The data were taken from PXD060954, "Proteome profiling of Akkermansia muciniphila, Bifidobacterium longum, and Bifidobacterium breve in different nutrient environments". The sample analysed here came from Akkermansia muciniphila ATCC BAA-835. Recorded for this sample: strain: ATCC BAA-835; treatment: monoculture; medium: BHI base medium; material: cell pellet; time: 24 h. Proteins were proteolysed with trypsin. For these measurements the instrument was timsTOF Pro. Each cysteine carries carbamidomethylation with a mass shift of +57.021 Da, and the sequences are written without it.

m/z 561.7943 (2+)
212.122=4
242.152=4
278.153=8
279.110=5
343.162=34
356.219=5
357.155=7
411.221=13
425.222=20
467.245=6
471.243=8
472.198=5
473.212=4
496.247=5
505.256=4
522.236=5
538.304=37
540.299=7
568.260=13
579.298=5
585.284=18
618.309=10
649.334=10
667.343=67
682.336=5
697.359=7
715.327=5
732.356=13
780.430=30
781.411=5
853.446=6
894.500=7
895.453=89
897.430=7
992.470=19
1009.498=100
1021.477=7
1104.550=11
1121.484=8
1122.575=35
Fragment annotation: {"y2": 278.153, "y3": 425.222, "y4": 538.304, "y5": 667.343, "y6": 780.430, "y7": 895.453, "y8": 1009.498, "y8++": 505.256, "b3": 343.162, "b5": 585.284, "y5-H2O": 649.334, "y8-NH3": 992.470, "y8-H2O++": 496.247, "b5-NH3": 568.260, "parent": 1122.575, "internal-LEL": 356.219, "internal-DLEL": 471.243, "internal-NDLE": 472.198}
ID: INDLELFMK (almost certain, 99%)
Formula: C51H83N11O15S; Theoretical neutral mass: 1121.5791 Da; Error: -4.5 ppm; Bond coverage: 7 of 8; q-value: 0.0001; Measured neutral mass: 1121.574 Da; Residues the ladder does not order: M8-K9